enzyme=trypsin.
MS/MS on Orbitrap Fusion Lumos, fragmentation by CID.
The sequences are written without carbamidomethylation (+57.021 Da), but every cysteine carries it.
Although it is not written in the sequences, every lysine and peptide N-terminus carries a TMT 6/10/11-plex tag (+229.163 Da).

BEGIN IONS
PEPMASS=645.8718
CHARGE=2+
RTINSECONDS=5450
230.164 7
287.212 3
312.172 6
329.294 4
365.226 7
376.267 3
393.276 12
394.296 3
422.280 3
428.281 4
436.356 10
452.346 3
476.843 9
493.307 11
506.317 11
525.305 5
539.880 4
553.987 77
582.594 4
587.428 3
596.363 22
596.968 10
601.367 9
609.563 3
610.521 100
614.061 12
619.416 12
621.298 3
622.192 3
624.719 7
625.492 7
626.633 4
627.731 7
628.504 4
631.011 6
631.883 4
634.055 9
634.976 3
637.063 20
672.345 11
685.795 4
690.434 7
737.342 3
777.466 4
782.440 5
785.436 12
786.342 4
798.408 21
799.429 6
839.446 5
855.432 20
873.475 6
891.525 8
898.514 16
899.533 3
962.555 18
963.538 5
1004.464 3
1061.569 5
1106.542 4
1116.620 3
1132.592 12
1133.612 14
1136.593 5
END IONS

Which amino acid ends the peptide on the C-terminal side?
It is arginine (R).

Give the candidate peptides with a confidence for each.
- YLLASNAPGR, probability 0.99

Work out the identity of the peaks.
672.345: y7, 785.436: y8, 898.514: y9, 506.317: b2, 619.416: b3, 690.434: b4, 777.466: b5, 891.525: b6, 962.555: b7, 1116.620: b9, 312.172: y3-NH3, 873.475: b6-H2O, 365.226: a1

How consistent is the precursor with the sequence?
Error in ppm: -0.3 (calculated m/z 645.8720).

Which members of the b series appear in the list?
b2, b3, b4, b5, b6, b7 and b9.

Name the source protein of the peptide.
Collagen alpha-1(VII) chain (Col7a1, Q63870), residues 1145 to 1154.